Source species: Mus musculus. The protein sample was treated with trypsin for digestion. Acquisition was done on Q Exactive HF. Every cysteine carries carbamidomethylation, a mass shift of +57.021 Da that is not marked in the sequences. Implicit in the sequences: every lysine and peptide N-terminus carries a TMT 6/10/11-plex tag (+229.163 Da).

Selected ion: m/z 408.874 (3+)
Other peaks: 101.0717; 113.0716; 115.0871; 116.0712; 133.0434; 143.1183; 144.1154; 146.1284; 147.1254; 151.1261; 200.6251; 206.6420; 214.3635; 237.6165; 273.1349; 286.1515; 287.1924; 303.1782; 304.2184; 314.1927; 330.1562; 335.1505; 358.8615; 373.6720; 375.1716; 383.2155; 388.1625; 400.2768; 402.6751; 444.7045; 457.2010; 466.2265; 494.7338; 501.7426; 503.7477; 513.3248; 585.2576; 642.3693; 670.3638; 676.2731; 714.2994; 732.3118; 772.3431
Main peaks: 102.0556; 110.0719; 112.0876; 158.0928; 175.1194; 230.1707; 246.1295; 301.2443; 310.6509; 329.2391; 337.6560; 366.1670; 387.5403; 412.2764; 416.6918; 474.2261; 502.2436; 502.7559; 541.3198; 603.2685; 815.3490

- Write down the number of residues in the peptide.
  A total of 7 residues.

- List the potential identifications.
  VM[Oxidation]EECRR 99%

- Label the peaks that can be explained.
  301.2443 = a1+ | 175.1194 = y1+ | 230.1707 = cleaved tag | 246.1295 = y3++ | 387.5403 = prec-CH4SO+++ | 329.2391 = b1+ | 412.2764 = b2-CH4SO+ | 112.0876 = immonium R-NH3 | 102.0556 = immonium E | 474.2261 = y3-NH3+ | 541.3198 = b3-CH4SO+ | 366.1670 = y5-H2O++ | 310.6509 = y4++ | 603.2685 = y4-NH3+ | 158.0928 = y1-NH3+ | 670.3638 = b4-CH4SO+ | 314.1927 = y2-NH3+ | 732.3118 = y5-NH3+ | 133.0434 = immonium C(cam) | 237.6165 = y3-NH3++ | 375.1716 = y5++